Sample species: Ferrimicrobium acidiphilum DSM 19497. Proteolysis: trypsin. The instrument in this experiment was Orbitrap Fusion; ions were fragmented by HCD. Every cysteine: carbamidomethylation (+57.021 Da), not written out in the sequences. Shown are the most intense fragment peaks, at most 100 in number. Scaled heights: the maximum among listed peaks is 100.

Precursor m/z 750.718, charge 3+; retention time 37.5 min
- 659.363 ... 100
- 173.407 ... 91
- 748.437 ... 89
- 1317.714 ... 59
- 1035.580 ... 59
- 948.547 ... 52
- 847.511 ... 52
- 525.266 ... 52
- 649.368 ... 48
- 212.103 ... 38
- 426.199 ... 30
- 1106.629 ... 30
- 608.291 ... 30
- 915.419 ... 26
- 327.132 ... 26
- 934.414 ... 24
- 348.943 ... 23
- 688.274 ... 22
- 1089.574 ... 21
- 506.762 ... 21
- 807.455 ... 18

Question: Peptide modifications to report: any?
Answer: None.

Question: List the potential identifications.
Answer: PDNVVSYSAPNASTVVFQLNK
ID confidence: confident
Not ruled out: nothing close

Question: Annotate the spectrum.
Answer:
mz,ion
212.103,internal PN
327.132,b3
426.199,b4
525.266,b5
649.368,y5
659.363,y12++
748.437,y6
847.511,y7
915.419,b9-H2O
948.547,y8
1035.580,y9
1089.574,y10-NH3
1106.629,y10
1317.714,y12

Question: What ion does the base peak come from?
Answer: The ion observed at m/z 659.363 is y12++. It represents the last 12 residues (PNASTVVFQLNK), charge 2+.

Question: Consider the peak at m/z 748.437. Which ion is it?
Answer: Assignment for m/z 748.437: y6, i.e. the last 6 residues (VFQLNK), charge 1+.

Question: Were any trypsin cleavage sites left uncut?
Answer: Missed sites: 0.

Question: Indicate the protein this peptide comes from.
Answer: Periplasmic oligopeptide-binding protein (oppA, A0A0D8FXN5), residues 170 to 190.